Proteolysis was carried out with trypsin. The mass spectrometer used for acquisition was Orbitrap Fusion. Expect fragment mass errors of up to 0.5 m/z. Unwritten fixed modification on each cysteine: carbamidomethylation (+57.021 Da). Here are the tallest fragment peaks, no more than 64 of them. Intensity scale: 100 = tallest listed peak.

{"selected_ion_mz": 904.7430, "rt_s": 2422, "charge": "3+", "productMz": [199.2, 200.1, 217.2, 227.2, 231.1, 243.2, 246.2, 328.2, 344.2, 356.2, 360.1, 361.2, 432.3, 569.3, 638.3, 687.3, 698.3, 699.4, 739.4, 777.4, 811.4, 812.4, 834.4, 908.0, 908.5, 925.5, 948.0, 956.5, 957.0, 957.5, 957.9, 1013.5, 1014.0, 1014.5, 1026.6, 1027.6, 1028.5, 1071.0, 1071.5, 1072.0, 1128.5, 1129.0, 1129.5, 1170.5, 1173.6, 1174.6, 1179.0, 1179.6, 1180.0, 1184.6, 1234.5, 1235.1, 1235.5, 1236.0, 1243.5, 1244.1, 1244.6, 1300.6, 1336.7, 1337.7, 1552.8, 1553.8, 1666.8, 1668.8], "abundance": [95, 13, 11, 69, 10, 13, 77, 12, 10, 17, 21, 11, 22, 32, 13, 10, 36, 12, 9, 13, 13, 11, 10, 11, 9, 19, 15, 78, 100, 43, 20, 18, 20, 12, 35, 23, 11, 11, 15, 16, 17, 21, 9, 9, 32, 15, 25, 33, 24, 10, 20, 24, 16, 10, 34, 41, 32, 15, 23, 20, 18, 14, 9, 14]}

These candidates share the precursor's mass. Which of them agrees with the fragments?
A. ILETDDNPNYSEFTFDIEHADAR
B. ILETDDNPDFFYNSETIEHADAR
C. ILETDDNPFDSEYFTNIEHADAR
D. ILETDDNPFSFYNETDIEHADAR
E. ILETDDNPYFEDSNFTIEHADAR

Answer: C
Series b and y, matched ions: 18 for A, 18 for B, 23 for C, 19 for D and 19 for E.

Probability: 99%
Peaks accounted for:
a2: 199.2
y16^2: 956.5
y2: 246.2
b2: 227.2
y6: 698.3
y9: 1026.6
y21^2: 1243.5
y10: 1173.6
y5: 569.3
y20^2: 1179.0
y11: 1336.7
y9+i: 1027.6
y4: 432.3
y11+i: 1337.7
y8: 925.5
y17^2: 1013.5
y13: 1552.8
y19^2: 1128.5
b3: 356.2
y18^2: 1071.5
y10+i: 1174.6
y22^2: 1300.6
b14-H2O: 1668.8
y13+i: 1553.8
y7: 811.4
y16^3: 638.3
a3: 328.2
y6+i: 699.4
y3: 361.2
y15^2: 908.0
y14^2: 834.4
y3-NH3 or b6^2: 344.2
b6: 687.3